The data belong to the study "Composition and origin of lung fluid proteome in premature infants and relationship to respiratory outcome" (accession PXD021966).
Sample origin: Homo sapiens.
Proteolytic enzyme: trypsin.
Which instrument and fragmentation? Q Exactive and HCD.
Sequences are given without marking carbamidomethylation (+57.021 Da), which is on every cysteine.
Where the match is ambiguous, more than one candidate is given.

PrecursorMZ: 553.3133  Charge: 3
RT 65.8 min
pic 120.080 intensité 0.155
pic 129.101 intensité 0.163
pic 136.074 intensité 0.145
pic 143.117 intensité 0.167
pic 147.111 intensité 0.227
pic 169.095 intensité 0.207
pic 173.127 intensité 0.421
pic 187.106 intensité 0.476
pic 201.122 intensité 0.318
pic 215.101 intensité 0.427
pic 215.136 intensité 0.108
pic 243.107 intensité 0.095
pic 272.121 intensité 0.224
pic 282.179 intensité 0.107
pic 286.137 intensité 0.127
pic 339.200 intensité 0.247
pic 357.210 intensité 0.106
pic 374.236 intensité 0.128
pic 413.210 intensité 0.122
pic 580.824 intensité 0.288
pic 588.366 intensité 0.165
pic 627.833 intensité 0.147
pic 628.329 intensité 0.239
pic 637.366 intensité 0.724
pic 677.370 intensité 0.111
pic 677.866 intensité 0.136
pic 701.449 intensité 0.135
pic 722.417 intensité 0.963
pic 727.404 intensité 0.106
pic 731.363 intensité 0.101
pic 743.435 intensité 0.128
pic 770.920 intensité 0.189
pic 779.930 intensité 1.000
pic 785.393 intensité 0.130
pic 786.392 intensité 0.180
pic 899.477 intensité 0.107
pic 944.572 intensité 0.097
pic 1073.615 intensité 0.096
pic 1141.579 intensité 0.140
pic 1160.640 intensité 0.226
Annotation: 779.930 [y(15)++], 722.417 [y(14)++], 637.366 [y(12)++], 187.106 [a(2)], 215.101 [b(2)], 173.127 [int. LS-CO], 201.122 [int. LS], 580.824 [y(11)++], 147.111 [y(1)], 1160.640 [y(11)], 272.121 [b(3)], 770.920 [y(15)-H2O++], 588.366 [y(6)], 129.101 [y(1)-H2O], 701.449 [y(7)], 374.236 [y(4)], 286.137 [int. DGI], 215.136 [int. LT], 357.210 [y(4)-NH3], 944.572 [y(9)], 1073.615 [y(10)]
Likeliest peptide: VDGILSEDKLTIGGIK
P(correct): 99%
Mods: none; Molecular formula: C73H128N18O25; Matched intensity: 70%; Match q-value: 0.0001; Organism: Homo sapiens; Measured neutral mass: 1656.918 Da; Residues the ladder does not order: D8-K9, T11-I12, G13-I15